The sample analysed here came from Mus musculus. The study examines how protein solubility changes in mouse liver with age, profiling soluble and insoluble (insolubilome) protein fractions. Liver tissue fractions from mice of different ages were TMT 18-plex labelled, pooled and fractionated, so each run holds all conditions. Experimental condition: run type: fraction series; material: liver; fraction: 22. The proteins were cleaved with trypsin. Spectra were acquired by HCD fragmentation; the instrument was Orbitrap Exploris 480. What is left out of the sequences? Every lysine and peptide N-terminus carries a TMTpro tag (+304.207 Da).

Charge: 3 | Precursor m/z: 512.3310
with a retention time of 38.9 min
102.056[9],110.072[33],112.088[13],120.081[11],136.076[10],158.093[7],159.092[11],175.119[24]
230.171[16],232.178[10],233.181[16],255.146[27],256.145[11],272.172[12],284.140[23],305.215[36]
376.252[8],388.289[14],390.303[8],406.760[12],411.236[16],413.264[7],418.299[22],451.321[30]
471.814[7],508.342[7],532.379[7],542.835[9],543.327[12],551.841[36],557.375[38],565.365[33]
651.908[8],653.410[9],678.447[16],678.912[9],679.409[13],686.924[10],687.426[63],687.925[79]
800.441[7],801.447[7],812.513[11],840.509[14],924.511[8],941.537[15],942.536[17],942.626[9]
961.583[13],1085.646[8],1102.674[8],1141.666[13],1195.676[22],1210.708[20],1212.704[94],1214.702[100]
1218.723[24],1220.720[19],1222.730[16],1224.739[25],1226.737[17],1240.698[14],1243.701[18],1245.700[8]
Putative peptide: IRPWINK
P(correct): 99%
Modified residues: only the fixed ones; Chemical formula: C60[13C]14H121N15[15N]4O15; Monoisotopic mass: 1533.9641 Da; Precursor mass error: +4.6 ppm; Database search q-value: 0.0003; From protein: RNA-binding protein 25 (Rbm25, B2RY56); Protein positions: 766-772; Taxon: Mus musculus; Neutral mass: 1533.971 Da
Fragment annotation: 112.09: Imm-R-NH3; 159.09: Imm-W; 305.22: intact tag; 390.30: a1; 418.30: b1; 451.32: y1; 542.84: b6(2+); 557.38: b2-NH3; 565.37: y2; 678.45: y3; 840.51: b4-NH3; 961.58: y5